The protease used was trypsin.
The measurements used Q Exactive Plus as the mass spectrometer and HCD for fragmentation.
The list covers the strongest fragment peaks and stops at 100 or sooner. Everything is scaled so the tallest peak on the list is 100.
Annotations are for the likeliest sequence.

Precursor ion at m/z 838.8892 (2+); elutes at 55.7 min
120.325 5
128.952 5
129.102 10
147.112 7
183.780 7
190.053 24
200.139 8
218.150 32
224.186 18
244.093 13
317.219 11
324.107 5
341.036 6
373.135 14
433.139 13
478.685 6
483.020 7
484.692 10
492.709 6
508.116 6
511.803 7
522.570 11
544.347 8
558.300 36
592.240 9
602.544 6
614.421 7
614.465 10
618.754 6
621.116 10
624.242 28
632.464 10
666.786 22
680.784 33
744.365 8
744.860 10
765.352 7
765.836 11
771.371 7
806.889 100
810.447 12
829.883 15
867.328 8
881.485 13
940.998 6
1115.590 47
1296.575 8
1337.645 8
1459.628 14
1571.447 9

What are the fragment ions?
y(1) +K (147.112) | y(2) +A (218.150) | y(3) +V (317.219) | y(5) +NL (544.347) | y(7) +HE (810.447) | y(8) +A (881.485) | y(10) +PH (1115.590) | y(10)++ (558.300) | y(13)++ +NEE (744.365) | b(1) +[+42.0106]-M[+15.9949] (190.053) | b(3) +NE (433.139) | b(7) (867.328) | b(10)++ +HEN (624.242) | b(11)++ +L (680.784) | b(12) +V (1459.628) | b(13)++ +A (765.836) | y(1)-H2O (129.102) | y(2)-H2O (200.139) | p-CH4SO++ (806.889) | p-H2O++ (829.883) | internal NE (244.093) | internal NEE (373.135) | y(13)++ M+1 (744.860)

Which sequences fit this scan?
[+42.0106]-M[+15.9949]NEEPHAHENLVAK (high, 99%)

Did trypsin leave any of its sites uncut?
No.

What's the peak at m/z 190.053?
m/z 190.053 is due to b(1), that is, the first residue (M), charge 1+.

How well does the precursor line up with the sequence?
m/z (calc) = 838.8885; error = +0.9 ppm.